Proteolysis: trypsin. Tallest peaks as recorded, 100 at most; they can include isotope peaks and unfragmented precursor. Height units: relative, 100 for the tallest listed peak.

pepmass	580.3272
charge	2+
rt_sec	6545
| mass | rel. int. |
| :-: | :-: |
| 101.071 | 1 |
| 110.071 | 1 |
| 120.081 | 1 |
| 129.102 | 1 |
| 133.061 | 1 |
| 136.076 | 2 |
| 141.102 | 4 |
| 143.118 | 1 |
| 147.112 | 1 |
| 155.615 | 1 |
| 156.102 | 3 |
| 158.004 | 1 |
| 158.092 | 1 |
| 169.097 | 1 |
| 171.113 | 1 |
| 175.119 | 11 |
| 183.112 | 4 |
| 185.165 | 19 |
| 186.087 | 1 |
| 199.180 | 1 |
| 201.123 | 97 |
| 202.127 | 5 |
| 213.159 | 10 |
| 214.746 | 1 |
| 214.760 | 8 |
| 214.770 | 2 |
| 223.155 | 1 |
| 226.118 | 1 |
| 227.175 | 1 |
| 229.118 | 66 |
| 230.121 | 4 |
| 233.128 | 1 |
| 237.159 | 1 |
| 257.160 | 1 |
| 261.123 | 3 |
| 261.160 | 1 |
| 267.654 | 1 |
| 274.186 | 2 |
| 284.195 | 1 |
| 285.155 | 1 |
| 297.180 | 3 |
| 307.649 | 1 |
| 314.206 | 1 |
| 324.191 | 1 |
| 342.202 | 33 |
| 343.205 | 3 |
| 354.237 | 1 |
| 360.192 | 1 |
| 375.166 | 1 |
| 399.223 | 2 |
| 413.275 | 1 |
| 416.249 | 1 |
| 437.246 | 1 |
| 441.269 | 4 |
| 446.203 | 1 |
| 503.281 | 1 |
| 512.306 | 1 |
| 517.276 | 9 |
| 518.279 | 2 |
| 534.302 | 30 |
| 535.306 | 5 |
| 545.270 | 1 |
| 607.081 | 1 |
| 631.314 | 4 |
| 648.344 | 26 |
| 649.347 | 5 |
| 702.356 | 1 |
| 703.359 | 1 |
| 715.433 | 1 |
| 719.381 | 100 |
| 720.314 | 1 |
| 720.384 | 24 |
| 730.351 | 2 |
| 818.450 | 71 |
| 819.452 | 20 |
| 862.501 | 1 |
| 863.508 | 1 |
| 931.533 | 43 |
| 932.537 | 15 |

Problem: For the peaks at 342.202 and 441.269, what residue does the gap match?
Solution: The observed gap, 99.067, agrees with the residue mass of valine (V), 99.068.

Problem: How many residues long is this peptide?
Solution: The peptide is 10 residues long.

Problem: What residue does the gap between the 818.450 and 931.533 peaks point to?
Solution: The observed gap, 113.083, agrees with the residue mass of leucine or isoleucine (L/I), 113.084.

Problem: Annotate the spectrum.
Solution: 719.381 (y(6)), 201.123 (a(2)), 818.450 (y(7)), 229.118 (b(2)), 931.533 (y(8)), 342.202 (b(3)), 534.302 (y(4)), 648.344 (y(5)), 720.384 (y(6)+i), 819.452 (y(7)+i), 185.165 (internal-LV-CO), 932.537 (y(8)+i), 175.119 (y(1)), 213.159 (internal-LV), 517.276 (y(4)-NH3), 649.347 (y(5)+i), 535.306 (y(4)+i), 202.127 (a(2)+i), 631.314 (y(5)-NH3), 230.121 (b(2)+i), 441.269 (b(4)), 343.205 (b(3)+i), 261.123 (internal-PY), 136.076 (immonium Y), 274.186 (y(2)), 518.279 (y(4)-NH3+i), 284.195 (internal-LVA), 360.192 (y(6)²⁺), 227.175 (internal-IL), 186.087 (internal-AN), 171.113 (internal-VA), 285.155 (internal-VAN), 233.128 (internal-PY-CO), 375.166 (internal-NPY), 199.180 (internal-IL-CO), 324.191 (b(3)-H2O), 446.203 (internal-ANPY), 257.160 (y(2)-NH3), 314.206 (a(3)), 413.275 (a(4)), 143.118 (internal-VA-CO), 437.246 (y(3)), 512.306 (b(5)), 702.356 (y(6)-NH3), 158.092 (y(1)-NH3)

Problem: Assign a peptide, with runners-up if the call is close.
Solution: {"DILVANPYVR": "99%"}

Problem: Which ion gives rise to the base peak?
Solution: m/z 719.381 is labelled y(6), which refers to the last 6 residues (ANPYVR), charge 1+.

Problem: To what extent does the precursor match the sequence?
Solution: The calculated m/z is 580.3271, so the error is +0.1 ppm.

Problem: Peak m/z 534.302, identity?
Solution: At m/z 534.302: y(4), corresponding to the last 4 residues (PYVR), charge 1+.

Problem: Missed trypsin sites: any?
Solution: There are none.